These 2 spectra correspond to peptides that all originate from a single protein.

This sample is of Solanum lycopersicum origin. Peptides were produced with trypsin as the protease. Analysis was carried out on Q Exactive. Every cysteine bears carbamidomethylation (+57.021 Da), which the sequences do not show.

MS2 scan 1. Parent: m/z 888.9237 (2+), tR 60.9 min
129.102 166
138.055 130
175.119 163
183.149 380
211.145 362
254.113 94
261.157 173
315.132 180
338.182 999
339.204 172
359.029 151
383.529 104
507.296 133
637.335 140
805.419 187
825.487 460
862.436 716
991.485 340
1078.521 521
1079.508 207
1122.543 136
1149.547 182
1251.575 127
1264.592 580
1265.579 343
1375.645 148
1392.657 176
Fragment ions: {"y1": 175.119, "y2": 338.182, "y5": 637.335, "y7": 805.419, "y8": 862.436, "y9": 991.485, "y10": 1078.521, "y11": 1149.547, "y12": 1264.592, "y13": 1392.657, "b3-H2O": 254.113, "int. PL-CO": 183.149, "int. PL": 211.145, "int. QDA": 315.132, "int. PLQ": 339.204}
ID: SSPLQDASEGPAAIDYR
Estimated probability: 0.99

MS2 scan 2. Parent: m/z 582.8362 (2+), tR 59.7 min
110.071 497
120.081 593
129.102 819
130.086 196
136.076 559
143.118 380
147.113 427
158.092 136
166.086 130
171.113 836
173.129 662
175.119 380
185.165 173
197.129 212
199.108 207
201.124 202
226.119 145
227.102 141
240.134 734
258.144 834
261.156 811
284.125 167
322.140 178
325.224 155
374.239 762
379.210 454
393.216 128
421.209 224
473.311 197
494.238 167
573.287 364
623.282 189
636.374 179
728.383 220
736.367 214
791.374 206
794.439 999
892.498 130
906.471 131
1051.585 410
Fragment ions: {"y1": 147.113, "y2": 261.156, "y3": 374.239, "y4": 473.311, "y5": 636.374, "y7": 794.439, "y10": 1051.585, "b2": 171.113, "b3": 258.144, "y1-H2O": 129.102, "y1-NH3": 130.086, "b3-H2O": 240.134, "a2": 143.118, "int. SL-CO": 173.129, "int. SL": 201.124, "int. GTY": 322.140, "int. GTYV": 421.209, "Imm-Y": 136.076}
ID: LGSLGTYVINK
Estimated probability: 0.99

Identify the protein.
ferroxidase (LOC101265146, A0A3Q7HBP7).

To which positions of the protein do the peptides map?
SSPLQDASEGPAAIDYR (64-80), LGSLGTYVINK (128-138).

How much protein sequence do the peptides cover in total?
The peptides include 28 of the 194 residues of the protein (14%).